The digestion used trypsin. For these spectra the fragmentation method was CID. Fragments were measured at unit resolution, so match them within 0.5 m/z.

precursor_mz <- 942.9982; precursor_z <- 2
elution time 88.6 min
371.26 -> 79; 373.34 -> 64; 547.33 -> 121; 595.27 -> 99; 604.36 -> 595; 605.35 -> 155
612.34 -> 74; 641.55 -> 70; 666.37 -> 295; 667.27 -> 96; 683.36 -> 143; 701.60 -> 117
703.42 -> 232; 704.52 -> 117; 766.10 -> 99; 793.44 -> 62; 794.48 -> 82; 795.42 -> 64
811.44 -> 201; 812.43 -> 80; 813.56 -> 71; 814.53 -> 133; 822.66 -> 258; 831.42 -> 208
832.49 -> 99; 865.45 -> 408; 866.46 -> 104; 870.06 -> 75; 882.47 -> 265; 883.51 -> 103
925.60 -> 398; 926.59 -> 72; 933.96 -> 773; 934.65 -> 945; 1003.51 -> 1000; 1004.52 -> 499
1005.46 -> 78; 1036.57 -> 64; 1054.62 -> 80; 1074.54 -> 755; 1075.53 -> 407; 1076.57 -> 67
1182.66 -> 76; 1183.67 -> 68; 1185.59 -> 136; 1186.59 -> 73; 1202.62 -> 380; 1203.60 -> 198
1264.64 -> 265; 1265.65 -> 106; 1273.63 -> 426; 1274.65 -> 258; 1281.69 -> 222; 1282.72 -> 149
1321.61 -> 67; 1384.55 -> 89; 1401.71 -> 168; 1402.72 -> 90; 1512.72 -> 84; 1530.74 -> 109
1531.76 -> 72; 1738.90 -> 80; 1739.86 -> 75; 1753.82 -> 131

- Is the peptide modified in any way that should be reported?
  Yep: propionamide on C14.

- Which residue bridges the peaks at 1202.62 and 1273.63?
  gap=71.01; residue=alanine (A); residue mass=71.04

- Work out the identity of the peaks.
  - y3, 373.34
- y4, 547.33
- b5-NH3, 595.27
- y5, 604.36
- y5+i, 605.35
- b5, 612.34
- b6-NH3, 666.37
- b6-NH3+i, 667.27
- b6, 683.36
- y13²⁺, 701.60
- y6, 703.42
- y6+i, 704.52
- y14²⁺, 766.10
- b7-H2O, 793.44
- b7-NH3, 794.48
- b7, 811.44
- b7+i, 812.43
- y7-NH3, 814.53
- y15²⁺, 822.66
- y7, 831.42
- y7+i, 832.49
- b8-NH3, 865.45
- b8-NH3+i, 866.46
- b8, 882.47
- b8+i, 883.51
- parent-H2O²⁺, 933.96
- y9, 1003.51
- y9+i, 1004.52
- b10-H2O, 1036.57
- b10, 1054.62
- y10, 1074.54
- y10+i, 1075.53
- b11, 1182.66
- b11+i, 1183.67
- y11-NH3, 1185.59
- y11-NH3+i, 1186.59
- y11, 1202.62
- y11+i, 1203.60
- b12-NH3, 1264.64
- b12-NH3+i, 1265.65
- y12, 1273.63
- y12+i, 1274.65
- b12, 1281.69
- b12+i, 1282.72
- b13-NH3, 1321.61
- y13, 1401.71
- y13+i, 1402.72
- b14, 1512.72
- y14, 1530.74
- y14+i, 1531.76
- b16, 1738.90

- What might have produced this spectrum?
  * QILEQAQAGDQVGC(pam)LIK	fairly high, 90%

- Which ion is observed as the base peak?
  m/z: 1003.51 | Ion: y9 | Description: the last 9 residues (GDQVGCLIK), charge 1+

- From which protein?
  Elongation factor Tu, mitochondrial (A0A8W8M711), residues 317 to 333 (other genes whose proteins hold it: 6).

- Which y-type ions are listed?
  y3, y4, y5, y6, y7, y9, y10, y11, y12, y13, y14 and y15.

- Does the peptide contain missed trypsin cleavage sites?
  No missed cleavages.